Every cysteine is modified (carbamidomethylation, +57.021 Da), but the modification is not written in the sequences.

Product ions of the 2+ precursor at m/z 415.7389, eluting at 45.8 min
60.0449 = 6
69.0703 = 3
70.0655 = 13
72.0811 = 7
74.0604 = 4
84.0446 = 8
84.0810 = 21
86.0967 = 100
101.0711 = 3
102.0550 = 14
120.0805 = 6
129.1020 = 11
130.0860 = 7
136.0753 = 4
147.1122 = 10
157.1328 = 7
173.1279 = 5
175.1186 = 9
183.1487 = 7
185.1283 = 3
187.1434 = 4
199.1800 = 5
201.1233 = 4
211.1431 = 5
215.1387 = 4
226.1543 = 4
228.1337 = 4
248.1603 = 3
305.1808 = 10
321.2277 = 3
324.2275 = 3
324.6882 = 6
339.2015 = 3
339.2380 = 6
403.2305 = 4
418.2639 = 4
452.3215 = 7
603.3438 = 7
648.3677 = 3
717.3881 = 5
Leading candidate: INSLLDR (moderate, 70%)
Precursor neutral mass: 829.463 Da
Fragment ions:
60.0449	S immonium
86.0967	L/I immonium
175.1186	y1
228.1337	b2
403.2305	y3
603.3438	y5
717.3881	y6

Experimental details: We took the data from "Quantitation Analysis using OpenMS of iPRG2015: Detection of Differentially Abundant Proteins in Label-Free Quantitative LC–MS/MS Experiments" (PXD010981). Sample from Saccharomyces cerevisiae. Recorded for this sample: strain: S288c (ATCC 204508); material: tryptic digest of whole cells with spiked-in protein digests; spike-in mixture: sample 1. enzyme=trypsin. The measurements used Q Exactive as the mass spectrometer and HCD for fragmentation.